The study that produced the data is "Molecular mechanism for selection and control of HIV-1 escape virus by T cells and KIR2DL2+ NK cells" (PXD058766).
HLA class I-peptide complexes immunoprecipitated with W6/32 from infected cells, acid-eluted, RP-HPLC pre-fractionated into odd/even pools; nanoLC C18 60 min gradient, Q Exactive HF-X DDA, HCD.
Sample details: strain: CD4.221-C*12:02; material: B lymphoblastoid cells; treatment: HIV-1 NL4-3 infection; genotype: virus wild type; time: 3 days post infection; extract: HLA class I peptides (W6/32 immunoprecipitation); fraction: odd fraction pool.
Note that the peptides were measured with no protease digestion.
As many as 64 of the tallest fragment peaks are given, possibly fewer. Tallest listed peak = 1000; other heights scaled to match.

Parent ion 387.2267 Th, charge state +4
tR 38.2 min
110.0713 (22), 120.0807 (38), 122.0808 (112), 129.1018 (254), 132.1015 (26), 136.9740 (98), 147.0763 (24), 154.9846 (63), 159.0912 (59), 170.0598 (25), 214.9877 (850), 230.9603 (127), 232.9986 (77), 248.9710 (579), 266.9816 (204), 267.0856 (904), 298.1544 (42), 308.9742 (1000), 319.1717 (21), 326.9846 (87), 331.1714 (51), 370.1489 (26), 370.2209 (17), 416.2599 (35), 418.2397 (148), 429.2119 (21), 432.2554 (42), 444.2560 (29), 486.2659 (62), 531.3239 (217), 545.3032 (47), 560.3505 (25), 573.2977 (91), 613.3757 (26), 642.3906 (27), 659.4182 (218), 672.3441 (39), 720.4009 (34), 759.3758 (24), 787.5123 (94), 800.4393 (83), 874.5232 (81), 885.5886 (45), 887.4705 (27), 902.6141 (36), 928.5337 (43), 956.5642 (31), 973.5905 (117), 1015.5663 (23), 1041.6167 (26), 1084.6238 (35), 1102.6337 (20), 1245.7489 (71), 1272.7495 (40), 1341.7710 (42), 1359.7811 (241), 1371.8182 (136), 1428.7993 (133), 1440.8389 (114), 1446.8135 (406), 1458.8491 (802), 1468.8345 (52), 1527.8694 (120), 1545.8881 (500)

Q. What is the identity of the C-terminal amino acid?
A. Residue: valine (V).

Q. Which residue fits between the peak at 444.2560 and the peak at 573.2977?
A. Subtraction gives 129.0417, which matches the residue mass of glutamate (E) (129.0426).

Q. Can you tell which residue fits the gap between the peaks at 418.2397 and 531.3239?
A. Taking the difference yields 113.0842, in agreement with leucine or isoleucine (L/I), residue mass 113.0841.

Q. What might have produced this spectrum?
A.
* SSRLEWKKLGRSV [99%]

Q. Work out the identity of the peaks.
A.
m/z 418.2397: y_4
m/z 531.3239: y_5
m/z 659.4182: y_6
m/z 787.5123: y_7
m/z 973.5905: y_8
m/z 1102.6337: y_9
m/z 1371.8182: y_11
m/z 1458.8491: y_12
m/z 331.1714: b_3
m/z 444.2560: b_4
m/z 573.2977: b_5
m/z 759.3758: b_6
m/z 887.4705: b_7
m/z 1015.5663: b_8
m/z 1341.7710: b_11
m/z 1428.7993: b_12
m/z 642.3906: y_6-NH3
m/z 956.5642: y_8-NH3
m/z 1084.6238: y_9-H2O
m/z 1440.8389: y_12-H2O
m/z 147.0763: a_2
m/z 416.2599: a_4
m/z 545.3032: a_5
m/z 1545.8881: prec
m/z 429.2119: internal LEW
m/z 486.2659: internal SRLE
m/z 159.0912: imm. W

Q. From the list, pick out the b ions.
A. b3, b4, b5, b6, b7, b8, b11 and b12.